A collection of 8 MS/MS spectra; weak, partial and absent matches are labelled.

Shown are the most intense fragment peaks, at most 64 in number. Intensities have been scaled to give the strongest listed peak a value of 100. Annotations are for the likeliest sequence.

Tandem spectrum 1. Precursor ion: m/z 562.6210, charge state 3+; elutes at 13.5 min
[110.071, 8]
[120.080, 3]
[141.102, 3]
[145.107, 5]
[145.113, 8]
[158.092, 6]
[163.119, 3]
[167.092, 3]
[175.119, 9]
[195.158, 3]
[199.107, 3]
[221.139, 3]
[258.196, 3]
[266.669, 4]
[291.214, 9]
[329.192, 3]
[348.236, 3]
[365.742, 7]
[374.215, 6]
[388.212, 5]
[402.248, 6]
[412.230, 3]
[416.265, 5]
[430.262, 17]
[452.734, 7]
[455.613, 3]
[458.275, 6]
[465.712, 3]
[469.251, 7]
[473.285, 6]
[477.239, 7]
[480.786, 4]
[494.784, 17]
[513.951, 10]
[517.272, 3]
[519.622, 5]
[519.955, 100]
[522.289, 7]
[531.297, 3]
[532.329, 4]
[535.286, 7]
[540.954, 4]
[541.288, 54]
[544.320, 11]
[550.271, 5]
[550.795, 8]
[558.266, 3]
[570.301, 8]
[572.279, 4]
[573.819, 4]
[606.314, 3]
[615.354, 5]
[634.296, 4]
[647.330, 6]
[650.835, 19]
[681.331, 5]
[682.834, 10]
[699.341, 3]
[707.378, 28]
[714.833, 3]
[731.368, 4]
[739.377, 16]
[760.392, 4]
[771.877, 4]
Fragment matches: 175.119 (y1+ +R) | 714.833 (y11++) | 258.196 (b1+ +[iTRAQ4plex]-L) | 458.275 (b3+ +AE) | 365.742 (b4++ +K[iTRAQ4plex]) | 430.262 (b5++ +E) | 494.784 (b6++ +E) | 573.819 (b8++ +TG) | 158.092 (y1-NH3+)
Leading candidate: [iTRAQ4plex]-LAEK[iTRAQ4plex]EETGM[Dioxidation]AMR [0.25]; alternatively [iTRAQ4plex]-LAEK[iTRAQ4plex]EETGMAM[Dioxidation]R [0.15]; alternatively something else [0.60]
The site of the modification is ambiguous.

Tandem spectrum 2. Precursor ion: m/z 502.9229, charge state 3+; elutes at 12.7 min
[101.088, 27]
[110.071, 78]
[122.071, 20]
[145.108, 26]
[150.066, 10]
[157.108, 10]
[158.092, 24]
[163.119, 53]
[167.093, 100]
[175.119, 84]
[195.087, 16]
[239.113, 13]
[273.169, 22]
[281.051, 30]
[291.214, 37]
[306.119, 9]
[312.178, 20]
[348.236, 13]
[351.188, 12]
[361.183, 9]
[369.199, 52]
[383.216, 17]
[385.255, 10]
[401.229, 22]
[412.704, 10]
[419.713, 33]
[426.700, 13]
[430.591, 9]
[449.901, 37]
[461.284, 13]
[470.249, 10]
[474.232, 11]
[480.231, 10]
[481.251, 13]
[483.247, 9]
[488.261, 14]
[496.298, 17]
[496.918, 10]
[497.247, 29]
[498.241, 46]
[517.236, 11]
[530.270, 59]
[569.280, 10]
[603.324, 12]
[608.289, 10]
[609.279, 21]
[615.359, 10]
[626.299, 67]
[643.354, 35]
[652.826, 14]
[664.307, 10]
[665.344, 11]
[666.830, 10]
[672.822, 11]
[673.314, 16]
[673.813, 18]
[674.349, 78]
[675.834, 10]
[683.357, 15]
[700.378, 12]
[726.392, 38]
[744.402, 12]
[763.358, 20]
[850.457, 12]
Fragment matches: 175.119 (y1+ +R) | 369.199 (y2+ +H[Carbamidomethyl]) | 498.241 (y3+ +E) | 626.299 (y4+ +Q) | 763.358 (y5+ +H) | 273.169 (b1+ +[iTRAQ4plex]-Q) | 401.229 (b2+ +Q) | 530.270 (b3+ +E) | 643.354 (b4+ +L) | 744.402 (b5+ +T) | 666.830 (b9++) | 157.108 (y1-H2O+) | 158.092 (y1-NH3+) | 351.188 (y2-H2O+) | 480.231 (y3-H2O+) | 608.289 (y4-H2O+) | 609.279 (y4-NH3+) | 383.216 (b2-H2O+) | 726.392 (b5-H2O+) | 615.359 (a4+) | 496.918 (precursor-H2O+++) | 497.247 (precursor-NH3+++) | 239.113 (internal-TH) | 110.071 (imm H) | 145.108 (cleaved tag)
Leading candidate: [iTRAQ4plex]-QQELTHQEH[Carbamidomethyl]R [0.70]; alternatively [iTRAQ4plex]-QQELTHQE[Carbamidomethyl]HR [0.05]; alternatively something else [0.25]
The site of the modification is ambiguous.

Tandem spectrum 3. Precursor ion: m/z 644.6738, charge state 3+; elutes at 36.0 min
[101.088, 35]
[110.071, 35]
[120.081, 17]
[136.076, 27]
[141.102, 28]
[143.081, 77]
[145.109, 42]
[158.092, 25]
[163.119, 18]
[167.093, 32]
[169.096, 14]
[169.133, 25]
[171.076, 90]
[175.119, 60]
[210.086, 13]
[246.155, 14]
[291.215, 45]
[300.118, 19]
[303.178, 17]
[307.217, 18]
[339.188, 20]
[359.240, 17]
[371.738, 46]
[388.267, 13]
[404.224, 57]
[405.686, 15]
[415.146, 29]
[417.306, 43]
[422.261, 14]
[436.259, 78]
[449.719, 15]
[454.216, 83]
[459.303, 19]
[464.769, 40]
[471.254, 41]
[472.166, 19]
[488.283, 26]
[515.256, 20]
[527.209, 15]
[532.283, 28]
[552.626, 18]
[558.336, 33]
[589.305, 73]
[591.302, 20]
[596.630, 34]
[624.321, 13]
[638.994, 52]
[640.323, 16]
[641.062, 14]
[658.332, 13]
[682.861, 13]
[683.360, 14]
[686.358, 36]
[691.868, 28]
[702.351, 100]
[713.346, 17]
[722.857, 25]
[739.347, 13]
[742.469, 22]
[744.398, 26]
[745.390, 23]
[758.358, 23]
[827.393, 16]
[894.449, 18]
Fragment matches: 175.119 (y1+ +R) | 246.155 (y2+ +A) | 359.240 (y3+ +L) | 713.346 (y5+ +C[Carbamidomethyl]H[Carbamidomethyl]) | 827.393 (y6+ +N) | 449.719 (y7++ +A) | 758.358 (y12++) | 417.306 (b1+ +[iTRAQ4plex]-K[iTRAQ4plex]) | 307.217 (b3++ +PV) | 742.469 (b4+ +E) | 371.738 (b4++) | 436.259 (b5++ +E) | 158.092 (y1-NH3+) | 405.686 (y6-NH3++) | 638.994 (precursor-NH3+++) | 110.071 (imm H) | 136.076 (imm Y) | 145.109 (cleaved tag)
Leading candidate: [iTRAQ4plex]-K[iTRAQ4plex]PVEEYANC[Carbamidomethyl]H[Carbamidomethyl]LAR [0.75]; alternatively something else [0.25]

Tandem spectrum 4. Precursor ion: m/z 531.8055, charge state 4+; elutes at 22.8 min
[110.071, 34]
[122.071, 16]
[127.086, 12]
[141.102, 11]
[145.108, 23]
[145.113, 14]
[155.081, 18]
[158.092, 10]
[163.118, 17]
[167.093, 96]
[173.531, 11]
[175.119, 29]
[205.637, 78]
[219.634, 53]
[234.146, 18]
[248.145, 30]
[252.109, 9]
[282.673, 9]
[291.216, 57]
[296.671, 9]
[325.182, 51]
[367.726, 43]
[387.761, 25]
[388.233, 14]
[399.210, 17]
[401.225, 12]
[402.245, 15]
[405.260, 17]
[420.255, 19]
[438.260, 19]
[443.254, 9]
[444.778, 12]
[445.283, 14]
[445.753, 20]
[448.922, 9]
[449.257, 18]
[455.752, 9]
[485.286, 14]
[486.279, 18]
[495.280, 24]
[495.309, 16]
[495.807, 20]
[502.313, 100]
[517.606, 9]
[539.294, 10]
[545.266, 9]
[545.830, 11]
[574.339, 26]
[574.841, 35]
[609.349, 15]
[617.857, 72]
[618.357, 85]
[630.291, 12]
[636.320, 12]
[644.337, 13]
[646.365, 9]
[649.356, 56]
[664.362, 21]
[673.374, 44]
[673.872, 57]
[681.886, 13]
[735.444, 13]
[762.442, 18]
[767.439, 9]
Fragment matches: 291.216 (y1+ +K[iTRAQ4plex]) | 405.260 (y2+ +N) | 502.313 (y3+ +P) | 387.761 (y4++ +K[iTRAQ4plex]) | 444.778 (y5++ +N) | 495.309 (y6++ +T) | 545.830 (y7++ +T) | 574.339 (y8++ +G) | 617.857 (y9++ +S) | 681.886 (y10++ +Q) | 438.260 (b2+ +[iTRAQ4plex]-VH[Carbamidomethyl]) | 219.634 (b2++) | 495.280 (b3+ +G) | 248.145 (b3++) | 296.671 (b4++ +P) | 649.356 (b5+ +G) | 325.182 (b5++) | 762.442 (b6+ +I) | 445.753 (b7++ +Q) | 388.233 (y2-NH3+) | 485.286 (y3-NH3+) | 673.374 (y10-NH3++) | 127.086 (internal-GP-CO) | 155.081 (internal-GP) | 252.109 (internal-H[Carbamidomethyl]G) | 110.071 (imm H) | 145.108 (cleaved tag) | 574.841 (y8++ iso1) | 618.357 (y9++ iso1) | 673.872 (y10-NH3++ iso1)
Leading candidate: [iTRAQ4plex]-VH[Carbamidomethyl]GPGIQSGTTNK[iTRAQ4plex]PNK[iTRAQ4plex] [0.75]; alternatively something else [0.25]

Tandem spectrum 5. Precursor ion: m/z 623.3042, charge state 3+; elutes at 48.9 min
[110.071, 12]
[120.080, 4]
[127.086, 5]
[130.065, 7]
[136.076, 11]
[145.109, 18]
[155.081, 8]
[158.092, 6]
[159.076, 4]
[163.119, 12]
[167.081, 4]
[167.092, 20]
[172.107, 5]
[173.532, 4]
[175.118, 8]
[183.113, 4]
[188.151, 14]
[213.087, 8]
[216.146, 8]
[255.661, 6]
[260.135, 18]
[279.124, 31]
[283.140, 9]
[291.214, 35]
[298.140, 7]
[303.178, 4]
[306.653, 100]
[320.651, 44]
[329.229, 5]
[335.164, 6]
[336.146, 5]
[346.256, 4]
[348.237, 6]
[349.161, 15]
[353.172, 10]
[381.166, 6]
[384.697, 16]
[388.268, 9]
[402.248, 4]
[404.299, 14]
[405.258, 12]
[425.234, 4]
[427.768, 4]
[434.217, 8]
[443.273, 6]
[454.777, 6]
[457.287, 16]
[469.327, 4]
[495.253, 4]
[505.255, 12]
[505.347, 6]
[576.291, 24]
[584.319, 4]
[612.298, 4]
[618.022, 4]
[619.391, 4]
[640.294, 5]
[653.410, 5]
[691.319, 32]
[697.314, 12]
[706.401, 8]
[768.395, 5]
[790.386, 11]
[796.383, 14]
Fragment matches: 175.118 (y1+ +R) | 303.178 (y3+ +AG) | 434.217 (y4+ +M) | 505.255 (y5+ +A) | 576.291 (y6+ +A) | 691.319 (y7+ +D) | 790.386 (y8+ +V) | 260.135 (b1+ +[iTRAQ4plex]-D) | 640.294 (b3+ +WH[Carbamidomethyl]) | 320.651 (b3++) | 697.314 (b4+ +G) | 349.161 (b4++) | 796.383 (b5+ +V) | 158.092 (y1-NH3+) | 612.298 (a3+) | 283.140 (internal-PGQ) | 110.071 (imm H) | 145.109 (cleaved tag)
Leading candidate: [iTRAQ4plex]-DWH[Carbamidomethyl]GVPGQVDAAMAGR [0.75]; alternatively something else [0.25]

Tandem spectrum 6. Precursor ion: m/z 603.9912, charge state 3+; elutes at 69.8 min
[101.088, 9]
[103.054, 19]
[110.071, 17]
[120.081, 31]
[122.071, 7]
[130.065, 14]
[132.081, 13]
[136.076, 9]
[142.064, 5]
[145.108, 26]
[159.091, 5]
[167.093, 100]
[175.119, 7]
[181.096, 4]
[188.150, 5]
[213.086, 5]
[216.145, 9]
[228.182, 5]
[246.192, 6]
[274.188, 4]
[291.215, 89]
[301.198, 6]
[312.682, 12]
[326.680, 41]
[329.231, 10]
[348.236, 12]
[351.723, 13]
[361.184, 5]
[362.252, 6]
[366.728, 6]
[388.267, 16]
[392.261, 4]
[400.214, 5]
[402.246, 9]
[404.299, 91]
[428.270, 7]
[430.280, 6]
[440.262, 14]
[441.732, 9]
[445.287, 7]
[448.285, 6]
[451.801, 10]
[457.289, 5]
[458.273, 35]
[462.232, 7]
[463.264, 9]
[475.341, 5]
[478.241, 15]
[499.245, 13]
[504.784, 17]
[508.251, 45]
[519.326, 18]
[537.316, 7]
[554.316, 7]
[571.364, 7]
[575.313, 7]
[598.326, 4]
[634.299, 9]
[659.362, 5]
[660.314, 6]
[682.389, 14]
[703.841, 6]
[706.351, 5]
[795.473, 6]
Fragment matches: 291.215 (y1+ +K[iTRAQ4plex]) | 404.299 (y2+ +I) | 519.326 (y3+ +D) | 682.389 (y4+ +Y) | 795.473 (y5+ +L) | 216.145 (b1+ +[iTRAQ4plex]-A) | 329.231 (b2+ +L) | 458.273 (b3+ +E) | 326.680 (b4++ +H[Carbamidomethyl]) | 400.214 (b5++ +F) | 508.251 (b7++ +TD) | 703.841 (b10++ +LYD) | 274.188 (y1-NH3+) | 440.262 (b3-H2O+) | 441.732 (b6-H2O++) | 499.245 (b7-H2O++) | 188.150 (a1+) | 430.280 (a3+) | 110.071 (imm H) | 120.081 (imm F) | 136.076 (imm Y) | 145.108 (cleaved tag)
Leading candidate: [iTRAQ4plex]-ALEH[Carbamidomethyl]FTDLYDIK[iTRAQ4plex] [0.75]; alternatively something else [0.25]

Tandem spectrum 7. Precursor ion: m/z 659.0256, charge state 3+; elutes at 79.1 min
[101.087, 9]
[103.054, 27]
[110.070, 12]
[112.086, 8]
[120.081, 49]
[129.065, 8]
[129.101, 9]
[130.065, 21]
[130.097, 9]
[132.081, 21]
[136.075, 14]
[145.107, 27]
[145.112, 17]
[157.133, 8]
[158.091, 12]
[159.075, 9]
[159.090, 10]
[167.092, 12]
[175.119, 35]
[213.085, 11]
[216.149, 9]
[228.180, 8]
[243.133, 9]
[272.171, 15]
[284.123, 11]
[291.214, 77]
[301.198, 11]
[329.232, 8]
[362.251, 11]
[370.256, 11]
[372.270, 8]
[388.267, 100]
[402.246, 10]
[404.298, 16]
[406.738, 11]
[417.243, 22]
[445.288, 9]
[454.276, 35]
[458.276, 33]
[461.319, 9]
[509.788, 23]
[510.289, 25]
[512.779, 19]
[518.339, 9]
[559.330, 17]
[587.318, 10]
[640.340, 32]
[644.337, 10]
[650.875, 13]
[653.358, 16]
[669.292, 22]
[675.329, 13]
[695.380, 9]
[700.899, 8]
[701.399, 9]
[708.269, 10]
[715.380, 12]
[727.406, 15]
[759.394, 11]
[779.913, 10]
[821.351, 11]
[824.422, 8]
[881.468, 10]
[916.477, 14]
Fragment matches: 175.119 (y1+ +R) | 417.243 (y3+ +LE) | 675.329 (y5+ +EE) | 509.788 (y7++ +AK[iTRAQ4plex]) | 759.394 (y11++) | 216.149 (b1+ +[iTRAQ4plex]-A) | 329.232 (b2+ +L) | 458.276 (b3+ +E) | 644.337 (b4+ +E[Carbamidomethyl]) | 715.380 (b5+ +A) | 650.875 (b9++) | 779.913 (b11++ +EE) | 158.091 (y1-NH3+) | 653.358 (precursor-NH3+++) | 112.086 (imm R-NH3) | 510.289 (y7++ iso1)
Leading candidate: [iTRAQ4plex]-ALEE[Carbamidomethyl]ALEAK[iTRAQ4plex]EELER [0.70]; alternatively something else [0.30]

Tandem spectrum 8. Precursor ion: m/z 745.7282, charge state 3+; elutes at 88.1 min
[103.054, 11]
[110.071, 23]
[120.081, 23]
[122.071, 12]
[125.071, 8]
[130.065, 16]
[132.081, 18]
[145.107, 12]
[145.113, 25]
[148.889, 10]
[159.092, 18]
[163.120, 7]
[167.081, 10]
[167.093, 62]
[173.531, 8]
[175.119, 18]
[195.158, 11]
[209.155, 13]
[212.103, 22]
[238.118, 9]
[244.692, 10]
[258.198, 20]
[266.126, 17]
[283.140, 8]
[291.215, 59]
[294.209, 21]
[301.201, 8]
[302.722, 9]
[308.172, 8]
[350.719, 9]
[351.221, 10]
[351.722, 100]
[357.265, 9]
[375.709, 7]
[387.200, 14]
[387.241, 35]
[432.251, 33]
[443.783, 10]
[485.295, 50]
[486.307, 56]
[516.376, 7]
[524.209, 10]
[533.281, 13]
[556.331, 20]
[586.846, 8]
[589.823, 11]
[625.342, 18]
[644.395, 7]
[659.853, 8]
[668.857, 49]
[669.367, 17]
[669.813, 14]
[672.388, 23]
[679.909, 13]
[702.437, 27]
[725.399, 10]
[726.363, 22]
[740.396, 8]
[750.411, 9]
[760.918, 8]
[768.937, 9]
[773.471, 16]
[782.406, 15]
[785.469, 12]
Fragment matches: 175.119 (y1+ +R) | 387.200 (y3+ +PD) | 782.406 (y14++) | 258.198 (b1+ +[iTRAQ4plex]-L) | 357.265 (b2+ +V) | 486.307 (b3+ +E) | 672.388 (b4+ +W) | 785.469 (b5+ +I) | 644.395 (a4+) | 159.092 (imm W)
Leading candidate: [iTRAQ4plex]-LVEWIIVQC[Carbamidomethyl]GPD[Dehydrated]VGRPDR [0.35]; alternatively something else [0.65]

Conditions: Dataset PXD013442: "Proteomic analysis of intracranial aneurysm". The analysed material came from Homo sapiens. Conditions of this sample: material: brain vessel tissue; groups in itraq mix: control and three intracranial aneurysm subgroups (pooled). Enzymatic digestion was performed using trypsin. Tandem mass spectra were obtained on LTQ Orbitrap by means of HCD fragmentation.